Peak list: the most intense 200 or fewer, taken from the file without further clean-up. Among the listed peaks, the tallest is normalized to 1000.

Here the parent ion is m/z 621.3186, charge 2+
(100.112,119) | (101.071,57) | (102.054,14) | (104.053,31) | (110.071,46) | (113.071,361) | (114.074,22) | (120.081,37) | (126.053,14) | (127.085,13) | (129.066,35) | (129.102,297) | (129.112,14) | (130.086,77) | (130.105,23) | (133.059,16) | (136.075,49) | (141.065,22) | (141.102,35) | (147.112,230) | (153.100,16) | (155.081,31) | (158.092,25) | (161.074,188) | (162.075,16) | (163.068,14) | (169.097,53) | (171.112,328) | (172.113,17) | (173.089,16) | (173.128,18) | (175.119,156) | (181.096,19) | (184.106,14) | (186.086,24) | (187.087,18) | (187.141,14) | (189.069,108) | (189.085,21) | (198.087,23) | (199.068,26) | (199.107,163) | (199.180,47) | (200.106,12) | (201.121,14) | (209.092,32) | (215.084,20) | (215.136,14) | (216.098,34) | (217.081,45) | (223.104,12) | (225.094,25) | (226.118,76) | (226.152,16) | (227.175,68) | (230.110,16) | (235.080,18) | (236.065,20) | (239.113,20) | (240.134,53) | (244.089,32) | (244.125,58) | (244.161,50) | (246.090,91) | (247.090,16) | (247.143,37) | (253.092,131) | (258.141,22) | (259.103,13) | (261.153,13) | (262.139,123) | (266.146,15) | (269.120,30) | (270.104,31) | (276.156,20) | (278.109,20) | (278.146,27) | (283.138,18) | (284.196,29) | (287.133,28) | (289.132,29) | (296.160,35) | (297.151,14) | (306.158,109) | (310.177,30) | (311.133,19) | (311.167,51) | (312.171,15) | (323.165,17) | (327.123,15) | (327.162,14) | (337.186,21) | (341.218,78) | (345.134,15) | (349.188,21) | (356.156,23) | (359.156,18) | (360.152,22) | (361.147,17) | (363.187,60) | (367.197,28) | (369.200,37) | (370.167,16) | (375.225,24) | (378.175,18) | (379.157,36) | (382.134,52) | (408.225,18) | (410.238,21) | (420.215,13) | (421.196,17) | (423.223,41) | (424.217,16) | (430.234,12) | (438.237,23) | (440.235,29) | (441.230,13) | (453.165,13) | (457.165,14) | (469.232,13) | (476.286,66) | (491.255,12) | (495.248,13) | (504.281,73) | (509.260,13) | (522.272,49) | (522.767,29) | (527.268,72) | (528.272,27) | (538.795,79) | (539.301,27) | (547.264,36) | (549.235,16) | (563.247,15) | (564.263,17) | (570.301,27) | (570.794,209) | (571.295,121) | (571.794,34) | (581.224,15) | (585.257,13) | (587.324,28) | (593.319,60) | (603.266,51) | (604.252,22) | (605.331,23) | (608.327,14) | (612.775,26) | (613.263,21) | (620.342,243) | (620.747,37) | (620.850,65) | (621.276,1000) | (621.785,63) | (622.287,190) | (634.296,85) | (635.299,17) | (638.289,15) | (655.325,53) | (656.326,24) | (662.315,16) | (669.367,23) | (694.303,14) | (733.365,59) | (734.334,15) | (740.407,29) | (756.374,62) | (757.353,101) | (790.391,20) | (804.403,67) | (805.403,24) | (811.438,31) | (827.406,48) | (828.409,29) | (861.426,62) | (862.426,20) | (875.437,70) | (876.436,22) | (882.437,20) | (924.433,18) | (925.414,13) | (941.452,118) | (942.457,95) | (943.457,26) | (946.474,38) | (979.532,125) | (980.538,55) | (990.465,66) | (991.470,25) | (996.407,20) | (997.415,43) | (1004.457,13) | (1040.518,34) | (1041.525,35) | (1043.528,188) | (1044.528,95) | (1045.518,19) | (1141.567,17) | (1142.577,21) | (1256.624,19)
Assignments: 175.119 = y1, 547.264 = y4, 634.296 = y5, 733.365 = y6, 804.403 = y7, 875.437 = y8, 946.474 = y9, 1043.528 = y10, 522.272 = y10²⁺, 570.794 = y11²⁺, 199.107 = b2, 296.160 = b3, 367.197 = b4, 438.237 = b5, 158.092 = y1-NH3, 570.301 = y5-CH4SO, 669.367 = y6-CH4SO, 740.407 = y7-CH4SO, 811.438 = y8-CH4SO, 979.532 = y10-CH4SO, 538.795 = y11-CH4SO²⁺, 181.096 = b2-H2O, 278.146 = b3-H2O, 349.188 = b4-H2O, 171.112 = a2, 410.238 = a5, 240.134 = internal PAA, 337.186 = internal PPAA, 408.225 = internal PPAAA, 101.071 = Q immonium, 104.053 = M immonium, 129.112 = R immonium, 539.301 = y11-CH4SO²⁺ isotope, 571.295 = y11²⁺ isotope, 571.794 = y11²⁺ 2nd isotope, 635.299 = y5 isotope, 805.403 = y7 isotope, 876.436 = y8 isotope, 980.538 = y10-CH4SO isotope, 1044.528 = y10 isotope
Top hit: TPPAAAVSPM(ox)QR (confident)
Modified residues: oxidation on M10
Molecular formula: C52H88N16O17S
Monoisotopic mass: 1240.6234 Da
Precursor mass error: -0.6 ppm
Explained intensity: 25%
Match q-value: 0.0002
Species: Homo sapiens
Precursor neutral mass: 1240.623 Da

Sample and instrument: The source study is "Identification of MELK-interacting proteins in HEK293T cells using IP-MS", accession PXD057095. Source species: Homo sapiens. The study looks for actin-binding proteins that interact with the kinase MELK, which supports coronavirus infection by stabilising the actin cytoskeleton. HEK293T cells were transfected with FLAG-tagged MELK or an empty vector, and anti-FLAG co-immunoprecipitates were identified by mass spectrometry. Proteins were digested with trypsin. Acquisition: HCD on Q Exactive HF.